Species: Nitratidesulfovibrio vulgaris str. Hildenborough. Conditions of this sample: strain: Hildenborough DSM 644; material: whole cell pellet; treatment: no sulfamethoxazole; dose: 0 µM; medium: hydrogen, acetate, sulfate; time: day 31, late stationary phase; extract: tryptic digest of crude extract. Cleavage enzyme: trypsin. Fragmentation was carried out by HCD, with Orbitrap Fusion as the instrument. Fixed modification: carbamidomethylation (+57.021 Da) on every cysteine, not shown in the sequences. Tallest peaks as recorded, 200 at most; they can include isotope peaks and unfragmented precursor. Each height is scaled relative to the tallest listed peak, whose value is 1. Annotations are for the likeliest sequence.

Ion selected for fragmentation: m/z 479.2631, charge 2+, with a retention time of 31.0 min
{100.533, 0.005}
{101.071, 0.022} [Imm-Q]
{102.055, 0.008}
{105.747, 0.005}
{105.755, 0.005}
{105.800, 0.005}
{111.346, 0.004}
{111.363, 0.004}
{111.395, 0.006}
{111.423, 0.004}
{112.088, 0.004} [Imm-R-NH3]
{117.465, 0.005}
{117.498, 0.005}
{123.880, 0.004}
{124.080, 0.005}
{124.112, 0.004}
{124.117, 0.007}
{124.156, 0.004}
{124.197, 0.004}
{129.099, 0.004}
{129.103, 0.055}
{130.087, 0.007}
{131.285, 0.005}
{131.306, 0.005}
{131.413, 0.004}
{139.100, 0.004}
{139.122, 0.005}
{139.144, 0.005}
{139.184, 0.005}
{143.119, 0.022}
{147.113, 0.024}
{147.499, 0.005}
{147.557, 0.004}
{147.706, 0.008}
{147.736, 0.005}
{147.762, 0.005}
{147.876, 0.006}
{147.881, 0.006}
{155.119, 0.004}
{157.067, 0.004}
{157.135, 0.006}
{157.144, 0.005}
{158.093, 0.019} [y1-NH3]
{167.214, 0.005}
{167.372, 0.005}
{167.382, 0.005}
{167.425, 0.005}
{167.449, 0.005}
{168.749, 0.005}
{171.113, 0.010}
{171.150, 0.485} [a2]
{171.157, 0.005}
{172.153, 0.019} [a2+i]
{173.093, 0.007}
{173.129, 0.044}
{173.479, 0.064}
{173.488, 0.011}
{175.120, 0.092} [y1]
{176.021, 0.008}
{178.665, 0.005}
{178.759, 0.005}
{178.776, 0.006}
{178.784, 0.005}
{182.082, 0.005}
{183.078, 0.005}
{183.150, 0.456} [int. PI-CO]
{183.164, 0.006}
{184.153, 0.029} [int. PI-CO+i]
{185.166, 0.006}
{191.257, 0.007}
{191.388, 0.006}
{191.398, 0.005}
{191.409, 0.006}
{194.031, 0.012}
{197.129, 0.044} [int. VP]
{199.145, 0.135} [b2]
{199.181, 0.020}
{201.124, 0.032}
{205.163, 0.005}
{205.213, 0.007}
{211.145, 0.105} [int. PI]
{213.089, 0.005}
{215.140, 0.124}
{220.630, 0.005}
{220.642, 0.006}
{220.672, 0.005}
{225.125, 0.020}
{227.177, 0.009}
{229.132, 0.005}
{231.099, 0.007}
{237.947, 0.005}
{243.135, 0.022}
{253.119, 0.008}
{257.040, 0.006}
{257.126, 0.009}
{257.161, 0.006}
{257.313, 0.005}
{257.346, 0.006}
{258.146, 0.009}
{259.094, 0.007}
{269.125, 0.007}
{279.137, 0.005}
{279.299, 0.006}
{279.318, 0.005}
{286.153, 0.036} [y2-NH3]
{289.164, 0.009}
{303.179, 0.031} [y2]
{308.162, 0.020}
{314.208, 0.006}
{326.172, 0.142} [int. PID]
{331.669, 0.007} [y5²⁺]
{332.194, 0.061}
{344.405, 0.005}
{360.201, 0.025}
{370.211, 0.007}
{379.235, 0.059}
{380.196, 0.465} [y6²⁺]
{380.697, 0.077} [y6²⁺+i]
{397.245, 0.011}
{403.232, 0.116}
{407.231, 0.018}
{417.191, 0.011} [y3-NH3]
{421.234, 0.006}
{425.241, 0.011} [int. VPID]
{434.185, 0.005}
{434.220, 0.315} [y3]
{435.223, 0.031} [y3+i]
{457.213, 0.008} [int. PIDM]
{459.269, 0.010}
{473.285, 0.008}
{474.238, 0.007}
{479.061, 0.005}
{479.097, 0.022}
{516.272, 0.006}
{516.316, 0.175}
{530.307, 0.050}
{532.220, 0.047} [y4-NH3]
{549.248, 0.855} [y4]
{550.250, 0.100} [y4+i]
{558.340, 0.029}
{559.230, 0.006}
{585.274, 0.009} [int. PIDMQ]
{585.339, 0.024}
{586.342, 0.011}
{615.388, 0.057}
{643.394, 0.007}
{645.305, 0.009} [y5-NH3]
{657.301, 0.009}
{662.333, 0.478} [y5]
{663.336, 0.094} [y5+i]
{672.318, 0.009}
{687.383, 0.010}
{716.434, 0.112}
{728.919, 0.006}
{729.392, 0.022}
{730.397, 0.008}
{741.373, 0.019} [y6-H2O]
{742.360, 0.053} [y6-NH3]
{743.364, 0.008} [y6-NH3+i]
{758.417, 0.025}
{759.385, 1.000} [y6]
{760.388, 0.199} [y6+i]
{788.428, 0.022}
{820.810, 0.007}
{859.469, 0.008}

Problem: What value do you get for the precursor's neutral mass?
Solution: 956.512 Da, obtained as 2 × (m/z − 1.00728).

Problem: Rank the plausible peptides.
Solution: VVPIDMQR (99%)
Likely interfering peptide: ELTVIAGQK/2 at m/z 479.78, with 147.113 [y1] | 243.135 [b2] | 332.194 [y3] | 403.232 [y4] | 516.316 [y5] | 615.388 [y6] | 716.434 [y7]